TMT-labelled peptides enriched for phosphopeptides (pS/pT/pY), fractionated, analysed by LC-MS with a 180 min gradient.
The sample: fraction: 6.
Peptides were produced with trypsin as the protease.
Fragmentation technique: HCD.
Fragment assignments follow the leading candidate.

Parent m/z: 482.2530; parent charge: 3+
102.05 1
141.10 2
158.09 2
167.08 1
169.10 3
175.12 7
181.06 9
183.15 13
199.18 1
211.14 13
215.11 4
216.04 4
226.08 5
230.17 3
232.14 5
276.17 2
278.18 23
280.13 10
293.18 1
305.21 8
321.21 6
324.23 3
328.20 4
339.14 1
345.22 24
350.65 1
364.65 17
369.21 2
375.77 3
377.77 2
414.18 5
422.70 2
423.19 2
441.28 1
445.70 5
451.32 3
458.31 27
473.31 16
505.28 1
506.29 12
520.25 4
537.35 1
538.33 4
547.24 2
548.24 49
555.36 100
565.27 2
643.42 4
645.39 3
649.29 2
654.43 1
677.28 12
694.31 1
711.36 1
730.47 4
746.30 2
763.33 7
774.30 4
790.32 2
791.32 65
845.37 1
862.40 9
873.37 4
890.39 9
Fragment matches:
175.12: y1 +R
232.14: y2 +G
345.22: y3 +I
458.31: y4 +L
555.36: y5 +P
278.18: y5^2+
654.43: y6 +V
548.24: b1 +[TMTpro]-Y[Phospho]
677.28: b2 +E
791.32: b3 +N
890.39: b4 +V
158.09: y1-17
215.11: y2-17
328.20: y3-17
441.28: y4-17
538.33: y5-17
774.30: b3-17
873.37: b4-17
520.25: a1
649.29: a2
763.33: a3
862.40: a4
183.15: int. PL-28
211.14: int. PL
324.23: int. PLI
102.05: Imm-E
216.04: Imm-Y(ph)
305.21: intact tag
ID: [TMTpro]-Y[Phospho]ENVPLIGR, 0.99
Formula: C56[13C]7H103N14[15N]2O20P
Monoisotopic mass: 1443.7448 Da
Mass error: -5.3 ppm
Explained intensity: 75%
Bond coverage: 8 of 8
Precursor neutral mass: 1443.737 Da
Order not shown by the fragments: none